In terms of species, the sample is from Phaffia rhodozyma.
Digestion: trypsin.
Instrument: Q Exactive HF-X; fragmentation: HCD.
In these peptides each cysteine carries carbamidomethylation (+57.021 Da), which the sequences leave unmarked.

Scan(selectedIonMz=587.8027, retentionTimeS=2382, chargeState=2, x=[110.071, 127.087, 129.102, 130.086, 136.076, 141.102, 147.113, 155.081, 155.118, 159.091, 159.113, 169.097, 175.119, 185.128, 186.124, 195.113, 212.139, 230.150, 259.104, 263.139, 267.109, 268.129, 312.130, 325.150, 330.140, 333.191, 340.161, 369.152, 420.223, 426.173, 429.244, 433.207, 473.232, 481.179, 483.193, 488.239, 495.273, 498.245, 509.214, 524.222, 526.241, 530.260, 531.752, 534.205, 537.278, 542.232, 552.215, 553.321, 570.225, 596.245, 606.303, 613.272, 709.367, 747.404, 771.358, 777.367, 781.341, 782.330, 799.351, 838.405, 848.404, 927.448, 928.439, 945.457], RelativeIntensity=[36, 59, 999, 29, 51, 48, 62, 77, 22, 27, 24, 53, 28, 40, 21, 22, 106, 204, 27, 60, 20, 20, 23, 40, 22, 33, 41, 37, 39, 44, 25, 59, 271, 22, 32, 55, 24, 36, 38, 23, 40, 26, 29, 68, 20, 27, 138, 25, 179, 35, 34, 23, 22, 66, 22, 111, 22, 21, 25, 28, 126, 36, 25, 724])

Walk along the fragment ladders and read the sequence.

Precursor record: m/z 587.8027 | charge 2+ | neutral mass 1173.591 Da.

y ions read from the C-terminal end; the starting point is water plus a proton (19.018):
y1 147.113: +128.095 = K
y2 333.191: +186.078 = W
y3 420.223: +87.032 = S
y4 606.303: +186.080 = W
y6 777.367: +171.064 = a gap (could be G + N, in either order)
y7 848.404: +71.037 = A
y8 945.457: +97.053 = P
From: last y ion; to: whole peptide (MH+); difference: 229.14 = a gap (could be K + T, in either order)

From these steps alone: <gap 229.14>PA<gap 171.064>WSWK.

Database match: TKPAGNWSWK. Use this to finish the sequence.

229.14 Da is TK, whose residues add up to 229.143.
171.064 Da is GN, whose residues add up to 171.064.
The peptide's calculated mass is 1173.593 Da.

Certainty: 99%
Explained peaks: 129.102 = y1-18, 130.086 = y1-17, 147.113 = y1, 159.091 = W immonium, 212.139 = b2-18, 230.150 = b2, 333.191 = y2, 340.161 = internal PAGN, 420.223 = y3, 473.232 = y8^2, 526.241 = internal PAGNW, 537.278 = y9^2, 606.303 = y4, 613.272 = internal PAGNWS, 777.367 = y6, 848.404 = y7, 927.448 = y8-18, 928.439 = y8-17, 945.457 = y8